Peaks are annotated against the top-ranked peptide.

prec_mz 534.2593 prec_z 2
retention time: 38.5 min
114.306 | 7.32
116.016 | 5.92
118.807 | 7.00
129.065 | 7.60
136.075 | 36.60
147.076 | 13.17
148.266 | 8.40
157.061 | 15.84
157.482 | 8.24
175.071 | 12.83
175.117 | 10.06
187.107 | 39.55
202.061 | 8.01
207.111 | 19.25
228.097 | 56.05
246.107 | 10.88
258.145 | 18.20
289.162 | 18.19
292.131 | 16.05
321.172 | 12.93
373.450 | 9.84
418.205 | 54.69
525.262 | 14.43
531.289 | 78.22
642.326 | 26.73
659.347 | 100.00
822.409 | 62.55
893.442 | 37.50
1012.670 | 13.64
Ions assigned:
136.075	immonium Y
147.076	a2
157.061	b2-H2O
175.071	b2
175.117	y1
228.097	b3-H2O
246.107	b3
289.162	y3
292.131	internal YQ
321.172	y6-H2O^2
418.205	y4
525.262	parent-H2O^2
531.289	y5
642.326	y6-NH3
659.347	y6
822.409	y7
893.442	y8
Best match: SSAYQIEGGR [very high]
Mods: none
Chemical formula: C44H70N14O17
Theoretical neutral mass: 1066.5043 Da
Precursor mass error: -0.3 ppm
Backbone bonds with an ion: 7 of 9
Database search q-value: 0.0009
Cleavage: one end was not made by the enzyme
Order not shown by the fragments: none

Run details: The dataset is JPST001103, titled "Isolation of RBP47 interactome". Organism(s): Arabidopsis thaliana. Conditions of this sample: material: leaf; extract: anti-GFP immunoprecipitate, on-bead tryptic digest. The protease used was trypsin. The peptides were measured on LTQ Orbitrap.